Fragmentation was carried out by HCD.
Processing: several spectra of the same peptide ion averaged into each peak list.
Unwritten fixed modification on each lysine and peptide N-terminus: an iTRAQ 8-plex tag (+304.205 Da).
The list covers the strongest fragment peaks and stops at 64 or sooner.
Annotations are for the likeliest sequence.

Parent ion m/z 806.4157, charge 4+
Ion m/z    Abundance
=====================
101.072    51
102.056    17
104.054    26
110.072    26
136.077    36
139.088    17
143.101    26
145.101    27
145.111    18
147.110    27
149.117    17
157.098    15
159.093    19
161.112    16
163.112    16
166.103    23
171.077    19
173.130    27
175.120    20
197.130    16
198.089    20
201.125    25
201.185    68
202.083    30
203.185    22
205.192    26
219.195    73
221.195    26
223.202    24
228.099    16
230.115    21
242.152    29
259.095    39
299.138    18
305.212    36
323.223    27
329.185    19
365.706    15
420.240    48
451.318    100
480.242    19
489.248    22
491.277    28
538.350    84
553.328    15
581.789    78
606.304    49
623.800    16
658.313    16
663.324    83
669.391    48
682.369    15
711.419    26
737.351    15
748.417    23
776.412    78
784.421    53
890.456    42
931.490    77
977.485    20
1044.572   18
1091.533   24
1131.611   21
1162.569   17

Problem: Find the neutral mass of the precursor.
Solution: 3221.634 Da; that is (m/z − 1.00728) times 4.

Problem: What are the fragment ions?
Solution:
immonium Q	101.072
immonium M	104.054
int. SL-CO	173.130
int. SL	201.125
int. NS	202.083
int. TQ	230.115
int. LQ	242.152
tag ion	305.212
int. SLQ	329.185
b1	420.240
y1	451.318
b2	491.277
y2	538.350
b3	606.304
b4	663.324
y3	669.391
a5	748.417
b5	776.412
y4	784.421
b6	890.456
y5	931.490
b7	977.485
y6	1044.572
b8	1091.533
y7	1131.611
b9	1162.569

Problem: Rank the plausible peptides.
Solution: DAN[Deamidated]GINSNATSASLQLTQSIFDMSK
Certainty: very strong
Competing matches: n/a

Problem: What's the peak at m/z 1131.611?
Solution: The peak at m/z 1131.611 is y7: the last 7 residues (SIFDMSK), charge 1+.

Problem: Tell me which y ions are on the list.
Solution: y1, y2, y3, y4, y5, y6 and y7.

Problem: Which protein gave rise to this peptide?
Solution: Outer membrane protein TolC (tolC, P02930), residues 78 to 102.